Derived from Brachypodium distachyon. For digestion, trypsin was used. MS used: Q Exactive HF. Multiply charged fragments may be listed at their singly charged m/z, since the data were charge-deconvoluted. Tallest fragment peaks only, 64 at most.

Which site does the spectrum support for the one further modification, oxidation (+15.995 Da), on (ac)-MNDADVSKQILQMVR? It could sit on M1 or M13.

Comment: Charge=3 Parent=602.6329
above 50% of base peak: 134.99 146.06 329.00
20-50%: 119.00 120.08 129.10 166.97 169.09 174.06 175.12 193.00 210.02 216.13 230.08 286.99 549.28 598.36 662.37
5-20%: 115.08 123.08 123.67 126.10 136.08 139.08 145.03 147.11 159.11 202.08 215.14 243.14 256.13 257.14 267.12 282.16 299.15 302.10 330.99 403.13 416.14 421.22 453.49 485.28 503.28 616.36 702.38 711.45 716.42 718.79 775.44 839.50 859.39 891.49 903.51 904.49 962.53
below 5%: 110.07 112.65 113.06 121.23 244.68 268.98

Judged by b1 at 174.06, y4 at 549.28 and y5 at 662.37, the fit is to M13 and not to M1. The modification is on M13: (ac)-MNDADVSKQILQM(ox)VR.

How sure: confident
Annotated peaks: 175.12 y1, 421.22 y3, 549.28 y4, 662.37 y5, 903.51 y7, 702.38 y12(2+), 174.06 b1, 403.13 b3, 485.28 y4-CH4SO, 598.36 y5-CH4SO, 711.45 y6-CH4SO, 146.06 a1, 302.10 int(DAD), 416.14 int(NDAD)